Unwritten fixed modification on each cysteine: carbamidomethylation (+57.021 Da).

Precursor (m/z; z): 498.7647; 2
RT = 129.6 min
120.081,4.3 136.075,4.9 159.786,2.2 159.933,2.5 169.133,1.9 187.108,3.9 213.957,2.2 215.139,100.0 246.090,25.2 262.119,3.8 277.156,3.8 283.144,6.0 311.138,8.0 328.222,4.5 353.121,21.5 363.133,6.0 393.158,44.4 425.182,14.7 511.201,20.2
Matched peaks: 215.139 -> y2 +PV, 328.222 -> y3 +L, 246.090 -> b2 +MN, 393.158 -> b3 +F, 262.119 -> int(NF), 277.156 -> int(YI), 283.144 -> int(FY-CO), 311.138 -> int(FY), 425.182 -> int(NFY), 120.081 -> imm. F, 136.075 -> imm. Y
Top hit: MNFYILPV
Probability: 0.90
Formula: C49H73N9O11S
Mass error: -0.2 ppm
From protein: Mast cell carboxypeptidase A (CPA3, P15088)
Taxon: Homo sapiens
Observed mass: 995.515 Da
Residues whose order the peaks leave open: M1-N2, Y4-I5, P7-V8

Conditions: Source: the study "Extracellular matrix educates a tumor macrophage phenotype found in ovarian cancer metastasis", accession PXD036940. The analysed material came from Homo sapiens. The study asks whether the tumor extracellular matrix directly educates tumor-associated macrophage phenotypes in ovarian cancer omental metastasis. Patient metastatic tissues were decellularized, and their ECM composition was profiled by ECM-focused proteomics; these profiles were grouped into ECM composition groups and related to disease score and immune cell counts. Monocytes were then cultured on the decellularized tissues. Sample details: clinical group: ovarian cancer metastasis; extract: ECM enrichment, urea solubilization, trypsin digest. Enzyme used for proteolysis: trypsin. Tandem mass spectra were obtained on Q Exactive.